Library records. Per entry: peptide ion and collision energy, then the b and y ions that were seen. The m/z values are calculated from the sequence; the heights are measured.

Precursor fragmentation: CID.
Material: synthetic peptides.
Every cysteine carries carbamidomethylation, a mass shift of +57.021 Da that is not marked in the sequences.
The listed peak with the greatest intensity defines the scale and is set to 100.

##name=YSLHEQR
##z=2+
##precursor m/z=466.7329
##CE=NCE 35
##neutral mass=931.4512
   peak_mz  INTENSITY assignment
--------------------------------
   175.119         21         y1
   251.103         20         b2
   285.143         74       y4++
   303.178         40         y2
   315.648          8       b5++
   341.685        100       y5++
   364.187          2         b3
   379.677          3       b6++
   385.201         76       y6++
   432.220         67         y3
   501.246         21         b4
   569.279         87         y4
   630.288         21         b5
   682.363         27         y5
   758.347         12         b6
   769.395         10         y6
$$$$

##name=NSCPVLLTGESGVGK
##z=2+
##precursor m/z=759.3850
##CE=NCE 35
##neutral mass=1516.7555
   peak_mz  INTENSITY assignment
--------------------------------
   303.203          1         y3
   360.224          3         y4
   362.113         31         b3
   424.230          1       y9++
   447.256          6         y5
   530.306          1      y11++
   558.234          7         b5
   576.299          5         y6
   578.832          3      y12++
   633.320         29         y7
   658.848         35      y13++
   671.318         15         b6
   702.364          9      y14++
   734.368         45         y8
   784.402         13         b7
   847.452         34         y9
   885.450          9         b8
   942.471          2         b9
   960.536         26        y10
  1059.604          4        y11
  1071.514          3        b10
  1156.657        100        y12
  1158.546          6        b11
  1215.567          1        b12
  1314.636         12        b13
  1316.688          4        y13
  1371.657          2        b14
$$$$

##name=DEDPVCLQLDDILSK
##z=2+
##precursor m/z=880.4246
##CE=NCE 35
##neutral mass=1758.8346
   peak_mz  INTENSITY assignment
--------------------------------
   347.229          6         y3
   360.104          4         b3
   457.157          4         b4
   460.313          3         y4
   556.225         10         b5
   575.340          6         y5
   690.367         14         y6
   700.876        100      y12++
   716.256         12         b6
   758.390         45      y13++
   803.451         23         y7
   829.340         28         b7
   931.509         30         y8
   957.398         16         b8
  1044.594         23         y9
  1070.482         10         b9
  1185.509          4        b10
  1204.624         40        y10
  1300.536          2        b11
  1303.693          3        y11
  1400.745         10        y12
  1413.620          9        b12
  1515.772          2        y13
  1526.704          9        b13
  1613.736          4        b14
$$$$

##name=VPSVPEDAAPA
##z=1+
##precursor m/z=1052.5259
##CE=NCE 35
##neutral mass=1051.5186
   peak_mz  INTENSITY assignment
--------------------------------
   609.324          3         b6
   670.304         40         y7
   724.351         13         b7
   769.373          4         y8
   795.388         12         b8
   856.405          1         y9
   866.425        100         b9
   953.457          4        y10
   963.478          3        b10
$$$$

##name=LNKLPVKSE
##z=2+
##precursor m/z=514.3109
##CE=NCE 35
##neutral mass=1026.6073
   peak_mz  INTENSITY assignment
--------------------------------
   148.060          2         y1
   228.134          8         b2
   235.092         10         y2
   283.687          1       b5++
   356.229         22         b3
   363.187         10         y3
   397.268          3       b7++
   400.747         19       y7++
   440.784         21       b8++
   457.769         17       y8++
   462.256         12         y4
   469.313         53         b4
   559.309        100         y5
   566.366          2         b5
   665.434         10         b6
   672.393         42         y6
   793.529         14         b7
   800.488         19         y7
   880.561          3         b8
   914.531          2         y8
$$$$

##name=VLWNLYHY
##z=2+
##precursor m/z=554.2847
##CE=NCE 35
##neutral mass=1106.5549
   peak_mz  INTENSITY assignment
--------------------------------
   182.081         14         y1
   213.160         20         b2
   319.140          9         y2
   355.169          1       y5++
   399.239          5         b3
   448.208         33       y6++
   463.748         22       b7++
   482.203         28         y3
   504.751          7       y7++
   513.282          4         b4
   595.287         10         y4
   626.366          9         b5
   709.330         21         y5
   789.429          3         b6
   895.410        100         y6
   926.488         16         b7
  1008.494          3         y7
$$$$

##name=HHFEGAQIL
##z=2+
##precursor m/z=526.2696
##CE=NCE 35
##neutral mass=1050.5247
   peak_mz  INTENSITY assignment
--------------------------------
   245.186          7         y2
   275.125          2         b2
   373.245          2         y3
   404.180         52       b7++
   460.722        100       b8++
   551.236          2         b4
   679.295          5         b6
   777.414          1         y7
   807.353         32         b7
   920.437          3         b8
$$$$

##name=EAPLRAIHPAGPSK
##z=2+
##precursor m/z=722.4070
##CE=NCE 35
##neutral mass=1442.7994
   peak_mz  INTENSITY assignment
--------------------------------
   331.198          8         y3
   388.219         14         y4
   444.756          5       b8++
   459.256          7         y5
   493.283          1       b9++
   528.801          4      b10++
   556.309         76         y6
   557.312         18      b11++
   567.325          4         b5
   573.841          4      y11++
   605.838          3      b12++
   622.367         21      y12++
   638.362          4         b6
   649.354         19      b13++
   657.886         59      y13++
   693.368         14         y7
   751.446         21         b7
   806.452          2         y8
   877.489          5         y9
   888.505        100         b8
   985.558          3         b9
  1056.595         27        b10
  1113.616         11        b11
  1243.727          1        y12
  1297.701          2        b13
$$$$

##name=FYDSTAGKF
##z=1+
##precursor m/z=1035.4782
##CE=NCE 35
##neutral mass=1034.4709
   peak_mz  INTENSITY assignment
--------------------------------
   311.139          1         b2
   351.203         22         y3
   422.240         40         y4
   426.166         46         b3
   513.198         13         b4
   523.287         18         y5
   610.320        100         y6
   614.246         24         b5
   685.283         66         b6
   725.346         50         y7
   742.304         42         b7
   870.399         99         b8
   888.410         50         y8
$$$$

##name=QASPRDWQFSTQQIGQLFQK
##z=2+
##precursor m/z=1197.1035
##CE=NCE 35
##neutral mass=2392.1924
   peak_mz  INTENSITY assignment
--------------------------------
   384.188          2         b4
   422.240         11         y3
   535.324         14         y4
   595.830          5      y10++
   639.346          9      y11++
   652.805          7      b11++
   655.316         20         b6
   663.382          5         y5
   716.834          7      b12++
   720.404         52         y6
   780.863          2      b13++
   833.488         20         y7
   837.405          9      b14++
   841.395         14         b7
   865.916          7      b15++
   869.949         14      y14++
   927.463          7      y15++
   961.547         25         y8
   969.454         30         b8
   986.487        100      b17++
  1005.513         32      y16++
  1054.040         50      y17++
  1060.021          5      b18++
  1089.605         16         y9
  1097.556         48      y18++
  1116.522         32         b9
  1124.051         27      b19++
  1133.074         66      y19++
  1190.653          7        y10
  1277.685         20        y11
  1304.602          7        b11
  1424.753         20        y12
  1432.660         11        b12
  1552.812          2        y13
  1560.719         11        b13
  1673.803         20        b14
  1730.824          7        b15
  1738.891         57        y14
  1853.918          7        y15
  1858.883          9        b16
  1971.967          2        b17
$$$$

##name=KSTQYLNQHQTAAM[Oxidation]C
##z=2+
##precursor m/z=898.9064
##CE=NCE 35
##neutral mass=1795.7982
   peak_mz  INTENSITY assignment
--------------------------------
   326.084         17         y2
   397.121         16         y3
   445.241          2         b4
   468.158          6         y4
   569.206         12         y5
   608.304          6         b5
   614.807          7      b10++
   665.331          7      b11++
   697.264         11         y6
   700.849         19      b12++
   721.388         23         b6
   736.368         35      b13++
   791.343          6      y13++
   809.886        100      b14++
   834.323         38         y7
   835.431         24         b7
   962.382          4         y8
   963.489         20         b8
  1076.425         35         y9
  1100.548         43         b9
  1189.509         19        y10
  1228.607         39        b10
  1329.655         21        b11
  1352.572         17        y11
  1400.692         36        b12
  1471.729         28        b13
  1480.631          2        y12
  1581.678          2        y13
  1668.710          3        y14
$$$$

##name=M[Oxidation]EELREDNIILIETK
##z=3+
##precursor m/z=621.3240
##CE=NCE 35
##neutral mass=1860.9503
   peak_mz  INTENSITY assignment
--------------------------------
   248.160          9         y2
   277.085          6         b2
   338.160          1       b5++
   358.731         14       y6++
   377.203          6         y3
   402.681          2       b6++
   406.128          5         b3
   415.273          2       y7++
   460.195          8       b7++
   472.295          3       y8++
   490.287         28         y4
   517.216         36       b8++
   519.212          5         b4
   529.808         23       y9++
   573.758         67       b9++
   594.330         13      y10++
   603.371         94         y5
   630.300         20      b10++
   672.380         15      y11++
   675.313          4         b5
   686.842         18      b11++
   716.455        100         y6
   728.922         20      y12++
   743.385         10      b12++
   793.443         22      y13++
   804.356          2         b6
   807.906          6      b13++
   829.539          8         y7
   858.430         10      b14++
   919.383          5         b7
   943.582          6         y8
  1033.426         21         b8
  1058.609          2         y9
  1146.510         16         b9
  1259.594          2        b10
$$$$